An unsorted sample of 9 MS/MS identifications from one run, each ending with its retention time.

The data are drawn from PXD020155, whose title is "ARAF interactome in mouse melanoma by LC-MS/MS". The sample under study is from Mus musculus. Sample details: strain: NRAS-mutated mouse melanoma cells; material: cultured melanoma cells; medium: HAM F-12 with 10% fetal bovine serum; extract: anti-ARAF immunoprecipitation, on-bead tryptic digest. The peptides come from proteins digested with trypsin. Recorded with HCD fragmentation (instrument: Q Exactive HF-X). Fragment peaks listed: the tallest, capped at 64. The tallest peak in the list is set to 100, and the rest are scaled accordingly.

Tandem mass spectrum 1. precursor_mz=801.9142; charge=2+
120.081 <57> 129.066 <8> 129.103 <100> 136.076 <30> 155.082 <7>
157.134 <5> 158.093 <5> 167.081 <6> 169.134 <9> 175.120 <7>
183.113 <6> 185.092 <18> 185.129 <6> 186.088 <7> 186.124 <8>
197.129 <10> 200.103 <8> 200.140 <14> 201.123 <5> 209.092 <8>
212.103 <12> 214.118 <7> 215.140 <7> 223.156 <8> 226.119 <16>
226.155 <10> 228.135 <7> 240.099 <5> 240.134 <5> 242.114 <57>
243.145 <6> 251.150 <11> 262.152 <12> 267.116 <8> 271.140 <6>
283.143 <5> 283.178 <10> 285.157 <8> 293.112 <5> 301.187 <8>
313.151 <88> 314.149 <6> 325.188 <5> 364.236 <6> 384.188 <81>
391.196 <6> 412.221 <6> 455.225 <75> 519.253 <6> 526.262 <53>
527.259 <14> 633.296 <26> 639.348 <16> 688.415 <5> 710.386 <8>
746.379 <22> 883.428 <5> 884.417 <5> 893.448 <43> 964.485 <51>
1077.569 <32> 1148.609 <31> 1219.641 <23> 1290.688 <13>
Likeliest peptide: (ac)-AAGAAAALAFLNQESR - very high, 99%
Peak annotations:
imm(F): 120.081
internal AG: 129.066
internal AL-CO: 157.134
y1-NH3: 158.093
b2-H2O: 167.081
y1: 175.120
b2: 185.092
internal AL: 185.129
internal AGA: 200.103
internal LN-CO: 200.140
a3: 214.118
internal LN: 228.135
b3: 242.114
y2: 262.152
internal AGAA: 271.140
a4: 285.157
b4: 313.151
b5: 384.188
y3: 391.196
b6: 455.225
y4: 519.253
b7: 526.262
y5: 633.296
b8: 639.348
b9: 710.386
y6: 746.379
y7: 893.448
y8: 964.485
y9: 1077.569
y10: 1148.609
y11: 1219.641
y12: 1290.688
tR = 104.7 min

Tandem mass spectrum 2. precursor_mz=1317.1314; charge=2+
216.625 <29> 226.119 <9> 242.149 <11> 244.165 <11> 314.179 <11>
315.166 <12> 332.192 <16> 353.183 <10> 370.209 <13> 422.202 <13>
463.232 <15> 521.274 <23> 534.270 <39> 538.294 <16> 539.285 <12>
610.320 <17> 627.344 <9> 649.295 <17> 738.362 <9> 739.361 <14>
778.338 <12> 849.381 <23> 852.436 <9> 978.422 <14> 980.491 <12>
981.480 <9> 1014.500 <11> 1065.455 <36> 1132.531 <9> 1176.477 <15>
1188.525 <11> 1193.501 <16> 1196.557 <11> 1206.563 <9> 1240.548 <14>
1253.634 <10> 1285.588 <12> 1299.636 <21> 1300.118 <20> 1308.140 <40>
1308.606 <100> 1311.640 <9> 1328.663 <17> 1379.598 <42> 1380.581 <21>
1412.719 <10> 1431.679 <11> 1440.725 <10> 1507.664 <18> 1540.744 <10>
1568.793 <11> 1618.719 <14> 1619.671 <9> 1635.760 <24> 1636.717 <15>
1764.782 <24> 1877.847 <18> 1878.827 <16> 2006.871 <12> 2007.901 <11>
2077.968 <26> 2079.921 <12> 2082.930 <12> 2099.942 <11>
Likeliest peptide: QLQSVAELEQKWQSEAEDAMQGK - very high, 99%
Peak annotations:
b2: 242.149
y3-H2O: 314.179
y3-NH3: 315.166
y3: 332.192
b3-NH3: 353.183
b3: 370.209
y4: 463.232
y5: 534.270
b5-H2O: 538.294
b5-NH3: 539.285
b6-NH3: 610.320
b6: 627.344
y6: 649.295
b7-NH3: 739.361
y7: 778.338
y8: 849.381
b8-NH3: 852.436
y9: 978.422
b9-H2O: 980.491
b9-NH3: 981.480
y10: 1065.455
y20^2+: 1132.531
y11-NH3: 1176.477
y11: 1193.501
y21^2+: 1196.557
b21-H2O^2+: 1206.563
precursor-H2O^2+: 1308.140
precursor-NH3^2+: 1308.606
y12: 1379.598
b12: 1440.725
y13: 1507.664
b13: 1568.793
y14-NH3: 1618.719
y14: 1635.760
y15: 1764.782
y16: 1877.847
y18: 2077.968
b18-NH3: 2082.930
tR = 81.9 min

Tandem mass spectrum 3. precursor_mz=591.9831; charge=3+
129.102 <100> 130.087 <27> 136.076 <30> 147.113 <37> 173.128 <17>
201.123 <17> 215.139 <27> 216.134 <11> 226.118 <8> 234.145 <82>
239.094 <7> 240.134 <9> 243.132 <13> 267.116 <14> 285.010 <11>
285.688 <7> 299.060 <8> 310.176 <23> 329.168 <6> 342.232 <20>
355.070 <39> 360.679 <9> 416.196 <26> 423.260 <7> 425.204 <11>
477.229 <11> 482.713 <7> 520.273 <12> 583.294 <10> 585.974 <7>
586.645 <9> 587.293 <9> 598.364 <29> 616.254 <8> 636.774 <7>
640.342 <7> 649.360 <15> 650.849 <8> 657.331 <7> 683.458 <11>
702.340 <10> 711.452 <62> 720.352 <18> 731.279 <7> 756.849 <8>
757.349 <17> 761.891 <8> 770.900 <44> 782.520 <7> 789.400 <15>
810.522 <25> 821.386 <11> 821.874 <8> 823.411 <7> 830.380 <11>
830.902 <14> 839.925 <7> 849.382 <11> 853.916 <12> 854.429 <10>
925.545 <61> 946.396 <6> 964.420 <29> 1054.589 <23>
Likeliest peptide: LGIRSALVDEKDQDSK - very high, 99%
Peak annotations:
y1-H2O: 129.102
y1-NH3: 130.087
y1: 147.113
y2-H2O: 216.134
y2: 234.145
y6^2+: 360.679
y7-H2O^2+: 416.196
y7^2+: 425.204
y4: 477.229
y8^2+: 482.713
precursor-H2O^3+: 585.974
b6: 598.364
b12^2+: 649.360
a7: 683.458
y6-H2O: 702.340
b7: 711.452
y6: 720.352
b14-H2O^2+: 761.891
b14^2+: 770.900
a8: 782.520
b8: 810.522
b9: 925.545
y8: 964.420
b10: 1054.589
tR = 35.7 min

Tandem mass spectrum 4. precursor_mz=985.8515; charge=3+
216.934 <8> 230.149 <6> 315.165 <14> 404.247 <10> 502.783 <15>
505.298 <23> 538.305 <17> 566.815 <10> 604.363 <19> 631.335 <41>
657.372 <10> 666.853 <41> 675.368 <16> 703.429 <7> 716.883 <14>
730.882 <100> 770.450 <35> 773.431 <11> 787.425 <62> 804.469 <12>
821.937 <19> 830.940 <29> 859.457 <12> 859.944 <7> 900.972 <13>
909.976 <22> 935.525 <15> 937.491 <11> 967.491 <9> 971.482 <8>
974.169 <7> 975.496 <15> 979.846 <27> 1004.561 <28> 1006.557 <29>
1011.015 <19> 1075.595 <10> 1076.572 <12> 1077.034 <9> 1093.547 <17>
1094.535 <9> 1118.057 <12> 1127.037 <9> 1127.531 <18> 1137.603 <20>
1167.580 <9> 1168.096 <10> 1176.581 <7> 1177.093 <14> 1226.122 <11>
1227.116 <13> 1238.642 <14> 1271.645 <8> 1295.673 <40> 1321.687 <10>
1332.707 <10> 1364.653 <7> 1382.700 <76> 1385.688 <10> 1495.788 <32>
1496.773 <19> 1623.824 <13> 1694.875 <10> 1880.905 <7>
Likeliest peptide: SVQVSRLPHAGEAQLSGTMAMTVVTKEK - very high, 99%
Peak annotations:
internal TK: 230.149
b3: 315.165
y3: 404.247
b9^2+: 502.783
y4: 505.298
b10^2+: 538.305
b11^2+: 566.815
y5: 604.363
b12^2+: 631.335
b6: 657.372
b13^2+: 666.853
y6: 703.429
b14^2+: 730.882
b7: 770.450
b15^2+: 787.425
y7: 804.469
b16-H2O^2+: 821.937
b16^2+: 830.940
b17^2+: 859.457
b18-H2O^2+: 900.972
b18^2+: 909.976
y8: 935.525
y19-H2O^2+: 967.491
b19^2+: 975.496
precursor-H2O^3+: 979.846
b9: 1004.561
y9: 1006.557
b20^2+: 1011.015
b10: 1075.595
y21^2+: 1093.547
b22-H2O^2+: 1118.057
b22^2+: 1127.037
b22^2+ isotope: 1127.531
y10: 1137.603
b23-H2O^2+: 1167.580
b23-NH3^2+: 1168.096
b23^2+: 1176.581
b23^2+ isotope: 1177.093
b24^2+: 1226.122
y11: 1238.642
y24^2+: 1271.645
y12: 1295.673
b13: 1332.707
y13: 1382.700
y14: 1495.788
y15: 1623.824
y16: 1694.875
tR = 53.9 min

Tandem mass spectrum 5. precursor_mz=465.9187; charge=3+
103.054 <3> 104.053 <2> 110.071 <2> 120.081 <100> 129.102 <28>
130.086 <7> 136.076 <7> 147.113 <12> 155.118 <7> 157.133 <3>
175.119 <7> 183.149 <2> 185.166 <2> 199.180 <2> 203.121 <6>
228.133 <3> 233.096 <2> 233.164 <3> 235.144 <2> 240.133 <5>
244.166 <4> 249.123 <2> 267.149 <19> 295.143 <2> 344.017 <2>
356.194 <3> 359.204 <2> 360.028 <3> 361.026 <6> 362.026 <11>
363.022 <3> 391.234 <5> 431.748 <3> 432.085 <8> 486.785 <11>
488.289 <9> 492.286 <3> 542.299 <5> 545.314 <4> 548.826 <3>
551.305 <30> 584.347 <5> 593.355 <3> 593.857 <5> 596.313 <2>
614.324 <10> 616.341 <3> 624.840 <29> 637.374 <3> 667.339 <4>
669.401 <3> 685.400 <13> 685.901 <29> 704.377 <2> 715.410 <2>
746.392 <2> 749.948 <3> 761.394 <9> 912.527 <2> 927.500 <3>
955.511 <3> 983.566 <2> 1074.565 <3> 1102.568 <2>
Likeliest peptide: FFETRVAGPPFK - very high, 99%
Peak annotations:
imm(F): 120.081
y1-H2O: 129.102
y1-NH3: 130.086
y1: 147.113
internal VAG: 228.133
a2: 267.149
b2: 295.143
y3: 391.234
y9^2+: 486.785
y4: 488.289
y10-H2O^2+: 542.299
y5: 545.314
y10^2+: 551.305
y6: 616.341
y11^2+: 624.840
y7: 715.410
a10: 1074.565
b10: 1102.568
tR = 53.9 min

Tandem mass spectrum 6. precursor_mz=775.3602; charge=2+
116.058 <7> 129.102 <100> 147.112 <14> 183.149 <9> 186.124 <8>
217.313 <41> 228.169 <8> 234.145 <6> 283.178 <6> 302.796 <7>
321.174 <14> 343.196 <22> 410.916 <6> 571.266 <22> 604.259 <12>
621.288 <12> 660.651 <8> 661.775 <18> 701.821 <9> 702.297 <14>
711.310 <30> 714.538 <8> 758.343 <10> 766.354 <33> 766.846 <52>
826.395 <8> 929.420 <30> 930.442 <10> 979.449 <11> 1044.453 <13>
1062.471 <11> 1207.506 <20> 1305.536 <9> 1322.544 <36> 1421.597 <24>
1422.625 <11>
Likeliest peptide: KVDYDSRDYSSSK - very high, 99%
Peak annotations:
y1-H2O: 129.102
y1: 147.112
b2: 228.169
y2: 234.145
y3: 321.174
b3: 343.196
y5: 571.266
y10^2+: 604.259
b5: 621.288
y11^2+: 661.775
b12^2+: 702.297
y12^2+: 711.310
precursor-H2O^2+: 766.354
precursor-NH3^2+: 766.846
y8: 929.420
b8: 979.449
y9: 1044.453
y10: 1207.506
y11-NH3: 1305.536
y11: 1322.544
y12: 1421.597
tR = 21.3 min

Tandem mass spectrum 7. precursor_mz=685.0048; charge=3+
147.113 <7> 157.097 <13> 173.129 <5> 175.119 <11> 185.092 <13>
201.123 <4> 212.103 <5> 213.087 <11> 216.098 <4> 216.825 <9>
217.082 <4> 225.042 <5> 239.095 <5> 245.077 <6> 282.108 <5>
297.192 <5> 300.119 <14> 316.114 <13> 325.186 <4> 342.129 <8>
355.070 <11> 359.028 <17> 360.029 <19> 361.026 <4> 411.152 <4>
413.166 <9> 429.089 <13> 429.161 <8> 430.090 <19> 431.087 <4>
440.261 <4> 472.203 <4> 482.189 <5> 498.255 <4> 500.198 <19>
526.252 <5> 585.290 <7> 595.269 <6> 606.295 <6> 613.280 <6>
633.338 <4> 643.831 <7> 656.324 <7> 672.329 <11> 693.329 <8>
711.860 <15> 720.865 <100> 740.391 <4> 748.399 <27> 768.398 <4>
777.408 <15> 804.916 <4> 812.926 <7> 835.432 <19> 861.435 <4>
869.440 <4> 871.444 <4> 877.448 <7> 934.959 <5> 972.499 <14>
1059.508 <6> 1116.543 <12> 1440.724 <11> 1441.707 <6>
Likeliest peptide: SPDEALPGGLGSHSPYALER - very high, 99%
Peak annotations:
a2: 157.097
y1: 175.119
b2: 185.092
internal PGG: 212.103
internal PD: 213.087
internal DE-CO: 217.082
internal DE: 245.077
b3-H2O: 282.108
b3: 300.119
internal DEA: 316.114
internal LPGG: 325.186
internal PDE: 342.129
b4-H2O: 411.152
internal PDEA: 413.166
b4: 429.161
a5: 472.203
b5-H2O: 482.189
b5: 500.198
internal PDEAL: 526.252
a6: 585.290
b6-H2O: 595.269
b6: 613.280
y5-H2O: 633.338
y12^2+: 643.831
y14-H2O^2+: 711.860
y14^2+: 720.865
y6: 748.399
y15-H2O^2+: 768.398
y15^2+: 777.408
y16^2+: 812.926
y7: 835.432
y17^2+: 877.448
y18^2+: 934.959
y8: 972.499
y10: 1116.543
y14: 1440.724
tR = 57.8 min

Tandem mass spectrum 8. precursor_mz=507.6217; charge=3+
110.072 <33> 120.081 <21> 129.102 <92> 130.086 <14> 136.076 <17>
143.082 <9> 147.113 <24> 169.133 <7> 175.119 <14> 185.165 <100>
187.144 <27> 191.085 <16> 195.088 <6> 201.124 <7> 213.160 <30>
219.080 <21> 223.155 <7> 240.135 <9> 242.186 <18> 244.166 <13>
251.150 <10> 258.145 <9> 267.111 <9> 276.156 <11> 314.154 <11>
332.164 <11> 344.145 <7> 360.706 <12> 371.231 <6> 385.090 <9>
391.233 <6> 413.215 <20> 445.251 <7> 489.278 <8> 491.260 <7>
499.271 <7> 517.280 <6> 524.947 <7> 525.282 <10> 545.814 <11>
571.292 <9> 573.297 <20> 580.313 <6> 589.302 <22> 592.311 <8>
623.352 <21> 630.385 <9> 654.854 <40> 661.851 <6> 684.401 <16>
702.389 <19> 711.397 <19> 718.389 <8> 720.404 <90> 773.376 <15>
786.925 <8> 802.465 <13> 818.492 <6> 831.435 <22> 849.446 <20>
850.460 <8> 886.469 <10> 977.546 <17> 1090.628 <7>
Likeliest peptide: VLSMLKEPPLHEK - very high, 99%
Peak annotations:
imm(H): 110.072
y1-H2O: 129.102
y1-NH3: 130.086
y1: 147.113
a2: 185.165
internal SM-CO: 191.085
internal LS: 201.124
b2: 213.160
internal SM: 219.080
internal LH-CO: 223.155
internal LK: 242.186
internal LH: 251.150
y2-H2O: 258.145
internal HE: 267.111
y2: 276.156
internal LSM-H2O: 314.154
internal LSM: 332.164
y6^2+: 360.706
internal LKE: 371.231
y3: 413.215
internal LSML: 445.251
y8^2+: 489.278
y9^2+: 545.814
y5: 623.352
y11^2+: 654.854
y6-H2O: 702.389
y12^2+: 711.397
y6: 720.404
y7-H2O: 831.435
y7: 849.446
y8: 977.546
y9: 1090.628
tR = 41.8 min

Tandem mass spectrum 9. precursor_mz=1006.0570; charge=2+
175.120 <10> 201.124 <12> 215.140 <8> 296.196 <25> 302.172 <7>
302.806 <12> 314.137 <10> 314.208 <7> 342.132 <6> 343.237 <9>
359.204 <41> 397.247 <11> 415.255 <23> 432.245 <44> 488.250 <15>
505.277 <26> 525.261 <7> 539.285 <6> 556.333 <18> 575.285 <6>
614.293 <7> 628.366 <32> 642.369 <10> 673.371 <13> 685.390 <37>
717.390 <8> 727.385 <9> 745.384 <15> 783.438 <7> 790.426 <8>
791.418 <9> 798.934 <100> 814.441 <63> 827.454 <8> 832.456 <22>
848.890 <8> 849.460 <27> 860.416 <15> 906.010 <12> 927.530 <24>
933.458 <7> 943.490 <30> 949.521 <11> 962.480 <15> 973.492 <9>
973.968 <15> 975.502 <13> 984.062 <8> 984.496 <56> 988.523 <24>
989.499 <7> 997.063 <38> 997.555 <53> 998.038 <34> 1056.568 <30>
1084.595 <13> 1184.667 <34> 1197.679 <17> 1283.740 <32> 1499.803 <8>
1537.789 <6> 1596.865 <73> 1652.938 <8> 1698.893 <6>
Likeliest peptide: LSLTPTDVKELPTKEPSR - very high, 99%
Peak annotations:
y1: 175.120
b2: 201.124
internal LT: 215.140
b3-H2O: 296.196
internal SLT: 302.172
internal PTD: 314.137
b3: 314.208
y3: 359.204
b4-H2O: 397.247
b4: 415.255
y4: 488.250
y11^2+: 642.369
y6: 717.390
y14-NH3^2+: 790.426
y14^2+: 798.934
y7: 814.441
b8: 827.454
y15^2+: 849.460
y16^2+: 906.010
y8: 927.530
y17^2+: 949.521
precursor-H2O^2+: 997.063
precursor-NH3^2+: 997.555
y9: 1056.568
b10: 1084.595
y10: 1184.667
b11: 1197.679
y11: 1283.740
y13: 1499.803
y14: 1596.865
b15: 1652.938
tR = 49.2 min